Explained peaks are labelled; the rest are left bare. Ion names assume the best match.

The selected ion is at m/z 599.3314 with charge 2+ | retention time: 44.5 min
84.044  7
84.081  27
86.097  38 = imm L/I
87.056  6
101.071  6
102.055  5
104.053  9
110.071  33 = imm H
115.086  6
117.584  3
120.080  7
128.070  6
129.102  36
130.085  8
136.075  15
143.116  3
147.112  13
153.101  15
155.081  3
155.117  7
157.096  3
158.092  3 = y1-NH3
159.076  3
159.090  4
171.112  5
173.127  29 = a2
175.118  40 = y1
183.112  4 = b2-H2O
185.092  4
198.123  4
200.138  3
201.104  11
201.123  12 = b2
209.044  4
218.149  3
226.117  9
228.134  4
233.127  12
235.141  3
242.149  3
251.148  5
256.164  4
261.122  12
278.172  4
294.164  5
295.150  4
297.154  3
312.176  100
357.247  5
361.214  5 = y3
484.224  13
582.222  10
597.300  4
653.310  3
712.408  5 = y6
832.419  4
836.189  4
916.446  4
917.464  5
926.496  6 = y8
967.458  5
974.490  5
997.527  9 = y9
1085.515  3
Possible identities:
* SIADVTHLSVR (95%)
Modified residues: none; Chemical formula: C51H88N16O17; Calculated monoisotopic mass: 1196.6513 Da; Cleavages seen: 5 of 10; Species: Nitrospira moscoviensis; Order not fixed by the main ion series: S1-I2, D4-V5, T6-L8, S9-V10

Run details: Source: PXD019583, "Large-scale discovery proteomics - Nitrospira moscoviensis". organism=Nitrospira moscoviensis. Conditions of this sample: run type: fraction series; strain: M-1; genome: NZ_CP011801.1; material: cells; medium: NOB mineral salts medium with nitrite; setting: membrane bioreactor, steady state; extract: soluble protein fraction, high pH reversed-phase fractionated; fraction: high pH fraction 4. Proteolysis was carried out with trypsin. For these measurements the instrument was Q Exactive.